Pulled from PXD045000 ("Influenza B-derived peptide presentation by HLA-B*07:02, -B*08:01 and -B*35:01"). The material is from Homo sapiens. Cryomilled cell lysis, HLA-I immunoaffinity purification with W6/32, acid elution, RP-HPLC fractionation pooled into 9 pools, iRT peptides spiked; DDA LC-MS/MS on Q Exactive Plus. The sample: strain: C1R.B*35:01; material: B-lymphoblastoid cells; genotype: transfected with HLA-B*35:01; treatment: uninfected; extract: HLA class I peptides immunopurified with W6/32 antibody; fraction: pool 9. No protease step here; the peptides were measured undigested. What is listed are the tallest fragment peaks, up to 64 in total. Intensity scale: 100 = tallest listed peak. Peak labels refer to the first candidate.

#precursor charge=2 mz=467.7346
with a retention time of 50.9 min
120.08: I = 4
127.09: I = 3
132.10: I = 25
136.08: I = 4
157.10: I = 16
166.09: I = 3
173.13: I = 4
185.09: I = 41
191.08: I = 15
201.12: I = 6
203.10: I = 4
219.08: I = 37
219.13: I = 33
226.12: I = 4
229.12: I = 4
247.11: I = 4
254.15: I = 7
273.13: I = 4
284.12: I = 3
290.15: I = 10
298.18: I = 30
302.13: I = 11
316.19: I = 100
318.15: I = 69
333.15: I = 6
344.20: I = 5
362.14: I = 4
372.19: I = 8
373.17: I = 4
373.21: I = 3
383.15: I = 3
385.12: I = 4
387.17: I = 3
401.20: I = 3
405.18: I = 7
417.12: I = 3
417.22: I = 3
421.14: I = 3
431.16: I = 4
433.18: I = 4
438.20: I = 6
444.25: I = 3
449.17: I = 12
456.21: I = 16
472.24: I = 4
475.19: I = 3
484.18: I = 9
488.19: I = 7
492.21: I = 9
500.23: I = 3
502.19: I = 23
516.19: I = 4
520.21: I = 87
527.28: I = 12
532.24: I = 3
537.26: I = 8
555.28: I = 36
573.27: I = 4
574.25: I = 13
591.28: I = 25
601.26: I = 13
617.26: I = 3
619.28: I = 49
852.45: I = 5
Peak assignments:
| m/z | ion |
|---|---|
| 132.10 | y1+ |
| 219.13 | y2+ |
| 316.19 | y3+ |
| 219.08 | b2+ |
| 318.15 | b3+ |
| 405.18 | b4+ |
| 520.21 | b5+ |
| 619.28 | b6+ |
| 201.12 | y2-H2O+ |
| 298.18 | y3-H2O+ |
| 254.15 | b3-CH4SO+ |
| 387.17 | b4-H2O+ |
| 456.21 | b5-CH4SO+ |
| 502.19 | b5-H2O+ |
| 555.28 | b6-CH4SO+ |
| 601.26 | b6-H2O+ |
| 191.08 | a2+ |
| 290.15 | a3+ |
| 492.21 | a5+ |
| 591.28 | a6+ |
| 157.10 | internal-PS-CO |
| 185.09 | internal-PS |
| 284.12 | internal-VSD-H2O |
| 302.13 | internal-VSD |
| 373.17 | internal-AVSD |
| 401.20 | internal-VSDV |
Candidate peptides:
- M(+15.99)AVSDVPSL - 99%
Modified residues: oxidation on M1 | Calculated monoisotopic mass: 933.4477 Da | Cleavages seen: 7 of 8 | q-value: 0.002 | Measured neutral mass: 933.455 Da